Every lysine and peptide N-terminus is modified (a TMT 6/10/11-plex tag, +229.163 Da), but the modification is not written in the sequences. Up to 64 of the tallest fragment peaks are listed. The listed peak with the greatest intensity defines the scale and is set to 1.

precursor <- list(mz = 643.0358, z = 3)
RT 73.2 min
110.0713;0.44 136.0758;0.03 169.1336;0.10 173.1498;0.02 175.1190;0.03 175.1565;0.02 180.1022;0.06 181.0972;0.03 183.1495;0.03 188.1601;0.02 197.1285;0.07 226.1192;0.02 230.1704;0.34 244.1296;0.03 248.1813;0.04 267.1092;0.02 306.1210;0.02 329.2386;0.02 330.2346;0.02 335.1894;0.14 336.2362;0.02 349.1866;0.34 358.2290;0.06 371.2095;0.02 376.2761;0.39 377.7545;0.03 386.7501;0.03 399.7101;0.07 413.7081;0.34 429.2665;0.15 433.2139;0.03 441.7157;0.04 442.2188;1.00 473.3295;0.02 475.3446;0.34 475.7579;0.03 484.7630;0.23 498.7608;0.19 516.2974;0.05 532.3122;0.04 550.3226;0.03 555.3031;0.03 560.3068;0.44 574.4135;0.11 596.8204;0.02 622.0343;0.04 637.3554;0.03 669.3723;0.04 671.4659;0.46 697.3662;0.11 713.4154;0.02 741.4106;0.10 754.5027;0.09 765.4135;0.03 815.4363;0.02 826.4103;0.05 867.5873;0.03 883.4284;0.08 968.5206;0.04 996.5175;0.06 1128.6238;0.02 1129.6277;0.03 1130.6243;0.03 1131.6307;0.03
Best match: QAMHEGLLM[Oxidation]PVVK
Confidence in the match: 99%
Mods: oxidation on M9
Formula: C80[13C]8H149N19[15N]2O22S2
Calculated monoisotopic mass: 1926.0837 Da
Share of listed intensity explained: 81%
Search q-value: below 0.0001
Protein: DNA polymerase delta catalytic subunit (POLD1, P28340)
Taxon: Homo sapiens
Precursor neutral mass: 1926.086 Da
Fragment ions:
110.0713,immonium H
169.1336,PV-CO internal
197.1285,PV internal
230.1704,cleaved tag
267.1092,HE internal
330.2346,a(1)
336.2362,y(4)++
349.1866,b(4)++
358.2290,b(1)
376.2761,y(1)
413.7081,b(5)++
429.2665,b(2)
433.2139,b(6)-H2O++
442.2188,b(6)++
475.3446,y(2)
498.7608,b(7)++
532.3122,a(3)
555.3031,b(8)++
560.3068,b(3)
574.4135,y(3)
637.3554,precursor-NH3+++
669.3723,a(4)
671.4659,y(4)
697.3662,b(4)
741.4106,y(11)-NH3++
754.5027,y(5)-CH4SO
826.4103,b(5)
867.5873,y(6)-CH4SO
883.4284,b(6)
968.5206,a(7)
996.5175,b(7)

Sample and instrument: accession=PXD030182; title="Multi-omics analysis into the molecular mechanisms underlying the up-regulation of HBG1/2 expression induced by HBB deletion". Source species: Homo sapiens. The sample: strain: HUDEP2; material: cells; mixed conditions: wild type and HBB knockout. Digestion protease: trypsin. Note that the data were acquired on LTQ Orbitrap with HCD fragmentation.